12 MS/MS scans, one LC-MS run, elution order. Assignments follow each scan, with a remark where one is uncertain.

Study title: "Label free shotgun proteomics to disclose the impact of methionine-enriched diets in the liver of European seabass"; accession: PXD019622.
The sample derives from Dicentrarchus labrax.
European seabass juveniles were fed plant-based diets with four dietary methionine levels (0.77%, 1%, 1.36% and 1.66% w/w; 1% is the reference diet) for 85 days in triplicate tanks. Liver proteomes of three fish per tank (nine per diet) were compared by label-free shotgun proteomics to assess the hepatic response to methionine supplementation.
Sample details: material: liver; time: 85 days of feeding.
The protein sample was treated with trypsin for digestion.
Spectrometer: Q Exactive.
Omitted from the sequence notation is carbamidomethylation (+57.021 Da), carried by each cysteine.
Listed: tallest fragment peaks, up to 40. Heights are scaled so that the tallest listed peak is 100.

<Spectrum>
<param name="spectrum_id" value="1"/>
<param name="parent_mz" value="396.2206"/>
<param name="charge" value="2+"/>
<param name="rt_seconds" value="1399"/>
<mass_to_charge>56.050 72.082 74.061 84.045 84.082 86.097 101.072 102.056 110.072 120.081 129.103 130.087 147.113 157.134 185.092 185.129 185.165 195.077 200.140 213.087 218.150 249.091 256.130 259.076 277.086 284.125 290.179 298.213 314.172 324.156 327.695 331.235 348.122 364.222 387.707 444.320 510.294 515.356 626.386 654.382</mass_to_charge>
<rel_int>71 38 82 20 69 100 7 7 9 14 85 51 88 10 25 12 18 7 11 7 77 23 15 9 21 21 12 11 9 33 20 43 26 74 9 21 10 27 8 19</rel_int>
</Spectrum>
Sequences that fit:
1. M(ox)EAIIAK | 99%
From protein: Ezrin a (ezra, A0A8C4NRF9)
Order not fixed by the main ion series: M1-E2
Ions assigned: immonium E-H2O at 84.045, immonium K-NH3 at 84.082, immonium L/I at 86.097, immonium E at 102.056, y(1)-H2O at 129.103, y(1)-NH3 at 130.087, y(1) at 147.113, internal-AI-CO at 157.134, internal-AI at 185.129, y(2)-H2O at 200.140, b(2)-CH4SO at 213.087, y(2) at 218.150, a(2) at 249.091, b(2)-H2O at 259.076, b(2) at 277.086, b(3)-CH4SO at 284.125, internal-AII at 298.213, internal-EAI at 314.172, y(3) at 331.235, b(3) at 348.122, parent-CH4SO++ at 364.222, parent-NH3++ at 387.707, y(4) at 444.320, b(5)-CH4SO at 510.294, y(5) at 515.356, y(6)-H2O at 626.386

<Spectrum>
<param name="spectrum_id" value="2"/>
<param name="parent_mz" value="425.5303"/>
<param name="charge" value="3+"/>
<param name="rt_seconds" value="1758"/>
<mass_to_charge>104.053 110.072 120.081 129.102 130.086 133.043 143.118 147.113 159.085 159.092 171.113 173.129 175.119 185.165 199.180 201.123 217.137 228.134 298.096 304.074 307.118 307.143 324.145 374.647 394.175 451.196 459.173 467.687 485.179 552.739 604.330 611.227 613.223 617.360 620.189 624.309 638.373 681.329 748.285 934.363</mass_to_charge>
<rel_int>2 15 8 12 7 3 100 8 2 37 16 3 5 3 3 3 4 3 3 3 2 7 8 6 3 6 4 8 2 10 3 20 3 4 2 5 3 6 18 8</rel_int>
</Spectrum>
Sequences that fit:
1. AVGIWHCGSCK | 99%
From protein: Zgc:171772 (A0A8C4IFM3)
Order not fixed by the main ion series: A1-V2
Ions assigned: immonium H at 110.072, y(1)-H2O at 129.102, y(1)-NH3 at 130.086, immonium C(cam) at 133.043, a(2) at 143.118, y(1) at 147.113, immonium W at 159.092, b(2) at 171.113, b(3) at 228.134, internal-HC at 298.096, y(2) at 307.143, internal-WH at 324.145, y(6)++ at 374.647, y(3) at 394.175, y(4) at 451.196, y(7)-NH3++ at 459.173, y(7)++ at 467.687, y(9)++ at 552.739, y(5) at 611.227, y(6) at 748.285, y(7) at 934.363

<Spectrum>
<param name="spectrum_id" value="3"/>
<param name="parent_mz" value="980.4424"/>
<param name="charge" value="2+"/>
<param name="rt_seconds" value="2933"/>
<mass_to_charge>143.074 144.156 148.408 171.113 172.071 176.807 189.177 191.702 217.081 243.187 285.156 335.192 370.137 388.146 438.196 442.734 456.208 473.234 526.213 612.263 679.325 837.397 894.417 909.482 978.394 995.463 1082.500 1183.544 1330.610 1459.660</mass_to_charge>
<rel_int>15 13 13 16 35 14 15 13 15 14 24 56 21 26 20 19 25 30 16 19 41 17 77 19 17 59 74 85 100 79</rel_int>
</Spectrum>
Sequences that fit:
1. SENGLEFTSTGSANTETSK | 99%
Order not fixed by the main ion series: S1-E2, N3-G4, S12-A13, N14-E16, T17-K19
Ions assigned: internal-GL at 171.113, internal-NG at 172.071, b(2) at 217.081, internal-NGL at 285.156, y(3) at 335.192, b(4)-H2O at 370.137, b(4) at 388.146, b(6)-H2O at 612.263, y(6) at 679.325, y(8) at 837.397, y(9) at 894.417, y(10) at 995.463, y(11) at 1082.500, y(12) at 1183.544, y(13) at 1330.610, y(14) at 1459.660

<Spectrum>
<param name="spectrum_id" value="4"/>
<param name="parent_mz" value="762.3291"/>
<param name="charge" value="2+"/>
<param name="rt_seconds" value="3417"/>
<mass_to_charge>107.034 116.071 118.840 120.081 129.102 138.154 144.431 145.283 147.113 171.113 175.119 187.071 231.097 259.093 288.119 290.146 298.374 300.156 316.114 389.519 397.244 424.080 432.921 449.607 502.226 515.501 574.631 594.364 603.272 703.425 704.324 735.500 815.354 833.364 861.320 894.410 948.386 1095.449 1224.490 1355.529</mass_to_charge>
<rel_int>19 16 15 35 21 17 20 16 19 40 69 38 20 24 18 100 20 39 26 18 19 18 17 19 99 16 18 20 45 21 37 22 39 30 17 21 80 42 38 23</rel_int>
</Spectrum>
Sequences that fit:
1. LGEEFDETTPDDR | 99%
From protein: Cellular retinoic acid-binding protein 1 (fabp7a, A0A8P4KRT7)
Order not fixed by the main ion series: L1-G2, P10-D11
Ions assigned: immonium F at 120.081, b(2) at 171.113, y(1) at 175.119, internal-GE at 187.071, internal-ET at 231.097, internal-EE at 259.093, y(2) at 290.146, b(3) at 300.156, internal-GEE at 316.114, y(4) at 502.226, y(5) at 603.272, y(6) at 704.324, y(7)-H2O at 815.354, y(7) at 833.364, y(8) at 948.386, y(9) at 1095.449, y(10) at 1224.490

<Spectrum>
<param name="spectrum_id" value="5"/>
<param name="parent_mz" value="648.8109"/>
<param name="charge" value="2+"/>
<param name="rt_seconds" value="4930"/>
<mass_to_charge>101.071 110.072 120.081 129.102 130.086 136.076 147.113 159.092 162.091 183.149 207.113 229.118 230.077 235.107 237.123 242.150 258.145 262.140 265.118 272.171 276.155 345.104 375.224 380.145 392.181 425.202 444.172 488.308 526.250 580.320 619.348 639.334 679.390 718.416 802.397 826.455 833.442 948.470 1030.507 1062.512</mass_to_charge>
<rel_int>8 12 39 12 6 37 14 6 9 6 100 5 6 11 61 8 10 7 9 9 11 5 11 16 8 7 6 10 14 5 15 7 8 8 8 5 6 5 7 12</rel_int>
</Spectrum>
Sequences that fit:
1. SFNDDVMLVEK | 99%
From protein: Methylcrotonoyl-CoA carboxylase subunit alpha, mitochondrial (mccc1, A0A8C4HP82)
Order not fixed by the main ion series: S1-F2
Ions assigned: immonium F at 120.081, y(1)-H2O at 129.102, y(1)-NH3 at 130.086, y(1) at 147.113, a(2) at 207.113, internal-VE at 229.118, internal-ND at 230.077, b(2) at 235.107, y(2)-H2O at 258.145, y(2) at 276.155, internal-NDD at 345.104, y(3) at 375.224, internal-NDDV at 444.172, y(4) at 488.308, y(5) at 619.348, y(6) at 718.416, y(7) at 833.442, y(8) at 948.470, y(9) at 1062.512

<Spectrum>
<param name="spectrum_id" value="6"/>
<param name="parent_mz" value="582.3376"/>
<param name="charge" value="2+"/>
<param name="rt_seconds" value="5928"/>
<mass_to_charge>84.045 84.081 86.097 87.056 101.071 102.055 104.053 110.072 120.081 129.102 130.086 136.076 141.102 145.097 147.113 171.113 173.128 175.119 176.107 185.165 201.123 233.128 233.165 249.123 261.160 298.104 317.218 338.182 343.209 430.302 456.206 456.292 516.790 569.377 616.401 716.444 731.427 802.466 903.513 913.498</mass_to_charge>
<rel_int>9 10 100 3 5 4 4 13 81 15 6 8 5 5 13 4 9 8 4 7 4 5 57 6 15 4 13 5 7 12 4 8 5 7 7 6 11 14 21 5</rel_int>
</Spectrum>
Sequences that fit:
1. LFTADSVIGLK | 99%
From protein: Coatomer subunit delta (arcn1b, A0A8C4DWD4)
Order not fixed by the main ion series: L1-F2, S6-V7, G9-L10
Ions assigned: immonium K-NH3 at 84.081, immonium L/I at 86.097, immonium F at 120.081, y(1)-H2O at 129.102, y(1)-NH3 at 130.086, y(1) at 147.113, internal-IG at 171.113, a(2) at 233.165, internal-FT at 249.123, b(2) at 261.160, y(3) at 317.218, y(4) at 430.302, y(10)-H2O++ at 516.790, y(6) at 616.401, y(7) at 731.427, y(8) at 802.466, y(9) at 903.513

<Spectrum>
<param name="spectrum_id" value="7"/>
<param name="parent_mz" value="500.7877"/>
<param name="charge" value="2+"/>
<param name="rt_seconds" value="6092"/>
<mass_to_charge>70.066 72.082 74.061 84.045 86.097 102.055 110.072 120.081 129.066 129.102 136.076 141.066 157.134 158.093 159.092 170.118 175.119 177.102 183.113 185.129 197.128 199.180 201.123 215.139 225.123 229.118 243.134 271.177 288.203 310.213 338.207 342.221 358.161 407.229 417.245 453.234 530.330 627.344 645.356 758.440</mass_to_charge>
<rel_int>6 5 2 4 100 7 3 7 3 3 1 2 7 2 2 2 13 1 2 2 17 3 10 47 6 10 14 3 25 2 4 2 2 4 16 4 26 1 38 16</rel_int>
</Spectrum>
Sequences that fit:
1. ELLDLELR | 99%
From protein: Glutamate decarboxylase like 1 (LOC127367357, A0A8C4ETV1)
Order not fixed by the main ion series: E1-L2
Ions assigned: immonium E-H2O at 84.045, immonium L/I at 86.097, a(1) at 102.055, y(1)-NH3 at 158.093, y(1) at 175.119, internal-LD-CO at 201.123, a(2) at 215.139, b(2)-H2O at 225.123, internal-LD at 229.118, b(2) at 243.134, y(2)-NH3 at 271.177, y(2) at 288.203, b(3)-H2O at 338.207, internal-DLE at 358.161, y(3) at 417.245, b(4)-H2O at 453.234, y(4) at 530.330, y(5)-H2O at 627.344, y(5) at 645.356, y(6) at 758.440

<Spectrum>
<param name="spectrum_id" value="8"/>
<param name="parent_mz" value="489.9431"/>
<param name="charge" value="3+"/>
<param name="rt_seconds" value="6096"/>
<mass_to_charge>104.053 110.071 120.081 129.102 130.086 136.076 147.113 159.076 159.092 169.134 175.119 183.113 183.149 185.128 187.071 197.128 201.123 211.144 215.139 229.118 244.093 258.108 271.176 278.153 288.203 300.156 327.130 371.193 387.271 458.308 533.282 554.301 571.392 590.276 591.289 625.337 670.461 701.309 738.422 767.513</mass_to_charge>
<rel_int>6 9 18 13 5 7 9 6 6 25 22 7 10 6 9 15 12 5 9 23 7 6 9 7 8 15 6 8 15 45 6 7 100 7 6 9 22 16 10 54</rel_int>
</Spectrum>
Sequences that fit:
1. IDAASDQPVLAVLR | 99%
Order not fixed by the main ion series: I1-D2, S5-Q7
Ions assigned: internal-AS at 159.076, internal-PV-CO at 169.134, y(1) at 175.119, internal-LA at 185.128, internal-DA at 187.071, internal-PV at 197.128, a(2) at 201.123, b(2) at 229.118, internal-DQ at 244.093, internal-DAA at 258.108, y(2)-NH3 at 271.176, y(2) at 288.203, b(3) at 300.156, b(4) at 371.193, y(3) at 387.271, y(4) at 458.308, y(5) at 571.392, y(6) at 670.461, b(7) at 701.309, y(7) at 767.513

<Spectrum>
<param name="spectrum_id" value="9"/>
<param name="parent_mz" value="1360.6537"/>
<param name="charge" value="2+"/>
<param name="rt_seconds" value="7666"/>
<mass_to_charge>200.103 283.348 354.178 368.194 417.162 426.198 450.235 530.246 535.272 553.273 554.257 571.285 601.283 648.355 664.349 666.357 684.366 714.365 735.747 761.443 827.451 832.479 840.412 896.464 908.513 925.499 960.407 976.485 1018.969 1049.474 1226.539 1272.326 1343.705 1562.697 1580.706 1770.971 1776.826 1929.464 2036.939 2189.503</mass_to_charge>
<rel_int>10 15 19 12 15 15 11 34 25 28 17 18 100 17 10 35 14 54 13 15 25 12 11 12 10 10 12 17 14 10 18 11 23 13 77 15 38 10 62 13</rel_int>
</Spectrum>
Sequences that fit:
1. QASVGAGIPYPVPAWSCQMVCGSGLK | 60%
Ions assigned: b(2) at 200.103, b(4)-H2O at 368.194, b(5)-NH3 at 426.198, b(7)-H2O at 553.273, b(7)-NH3 at 554.257, b(7) at 571.285, b(8)-H2O at 666.357, b(8) at 684.366, y(18)++ at 1018.969, y(11) at 1226.539, y(14)-H2O at 1562.697, y(14) at 1580.706, y(16) at 1776.826, y(18) at 2036.939

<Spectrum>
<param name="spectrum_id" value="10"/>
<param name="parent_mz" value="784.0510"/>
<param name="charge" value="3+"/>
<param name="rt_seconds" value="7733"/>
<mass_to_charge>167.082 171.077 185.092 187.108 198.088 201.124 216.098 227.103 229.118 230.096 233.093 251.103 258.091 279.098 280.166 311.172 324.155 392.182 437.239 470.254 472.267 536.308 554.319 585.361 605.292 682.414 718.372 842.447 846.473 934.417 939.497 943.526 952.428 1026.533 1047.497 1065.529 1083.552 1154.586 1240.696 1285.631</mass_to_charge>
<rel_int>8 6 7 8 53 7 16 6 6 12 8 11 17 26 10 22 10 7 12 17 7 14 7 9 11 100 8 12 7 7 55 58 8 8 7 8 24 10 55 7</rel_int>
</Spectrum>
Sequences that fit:
1. YDLSSVETGIMAGSPCPPELVK | 99%
From protein: Medium-chain acyl-CoA ligase ACSF2, mitochondrial (acsf2, A0A8C4DG55)
Order not fixed by the main ion series: Y1-D2, S4-G9, P18-K22
Ions assigned: internal-SP-H2O at 167.082, internal-SP at 185.092, internal-SV at 187.108, internal-AGS-H2O at 198.088, internal-LS at 201.124, internal-AGS at 216.098, internal-PE at 227.103, internal-DL at 229.118, internal-PC-CO at 230.096, a(2) at 251.103, internal-PC at 258.091, b(2) at 279.098, internal-PPE at 324.155, b(3) at 392.182, internal-PPEL at 437.239, y(8)++ at 470.254, internal-PPELV at 536.308, y(5) at 585.361, y(6) at 682.414, y(7) at 842.447, b(9)-H2O at 934.417, y(8) at 939.497, b(9) at 952.428, y(9) at 1026.533, b(10)-H2O at 1047.497, y(10) at 1083.552, y(11) at 1154.586, y(12) at 1285.631

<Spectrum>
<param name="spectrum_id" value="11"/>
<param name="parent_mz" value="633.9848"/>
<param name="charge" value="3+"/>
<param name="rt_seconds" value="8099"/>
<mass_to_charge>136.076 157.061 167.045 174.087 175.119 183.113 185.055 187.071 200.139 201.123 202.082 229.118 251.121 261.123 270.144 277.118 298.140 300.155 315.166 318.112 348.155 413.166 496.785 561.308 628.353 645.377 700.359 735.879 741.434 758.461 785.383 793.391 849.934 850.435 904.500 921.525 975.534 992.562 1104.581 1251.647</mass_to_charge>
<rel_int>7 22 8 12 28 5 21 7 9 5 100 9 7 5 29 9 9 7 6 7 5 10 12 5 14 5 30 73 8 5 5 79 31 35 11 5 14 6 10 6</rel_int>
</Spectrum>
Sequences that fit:
1. SNIDSMFEAYIANLRR | 90%
Order not fixed by the main ion series: S1-N2, S5-R15
Ions assigned: immonium Y at 136.076, a(2) at 174.087, y(1) at 175.119, b(2)-NH3 at 185.055, internal-ID-CO at 201.123, b(2) at 202.082, internal-ID at 229.118, internal-FE at 277.118, b(3)-NH3 at 298.140, b(3) at 315.166, internal-FEA at 348.155, b(4)-NH3 at 413.166, y(12)++ at 735.879, y(13)++ at 793.391, y(14)++ at 849.934, y(14)++ M+1 at 850.435

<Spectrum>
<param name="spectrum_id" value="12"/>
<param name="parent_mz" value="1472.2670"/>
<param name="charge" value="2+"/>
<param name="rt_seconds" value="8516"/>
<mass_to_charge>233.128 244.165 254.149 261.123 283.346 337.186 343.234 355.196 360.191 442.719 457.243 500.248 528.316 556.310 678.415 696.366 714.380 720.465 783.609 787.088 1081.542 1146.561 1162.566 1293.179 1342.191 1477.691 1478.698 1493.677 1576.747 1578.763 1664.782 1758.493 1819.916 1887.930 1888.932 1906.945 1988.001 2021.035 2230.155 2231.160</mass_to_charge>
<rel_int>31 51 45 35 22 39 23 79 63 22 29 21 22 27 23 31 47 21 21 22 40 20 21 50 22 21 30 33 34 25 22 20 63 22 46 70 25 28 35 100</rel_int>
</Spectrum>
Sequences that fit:
1. YPVPVGTPLISPLVQWDHAQTWDVPK | 90%
Order not fixed by the main ion series: Y1-P2, G6-T7, P8-I10, P12-D17, H18-D23, P25-K26
Ions assigned: a(2) at 233.128, y(2) at 244.165, internal-PVG at 254.149, b(2) at 261.123, y(3) at 343.234, internal-PVGT at 355.196, b(3) at 360.191, b(4) at 457.243, a(5) at 528.316, b(5) at 556.310, b(7)-H2O at 696.366, b(7) at 714.380, y(9) at 1081.542, y(12)-NH3 at 1493.677, y(15) at 1819.916, y(16)-H2O at 1888.932, y(16) at 1906.945, y(19) at 2230.155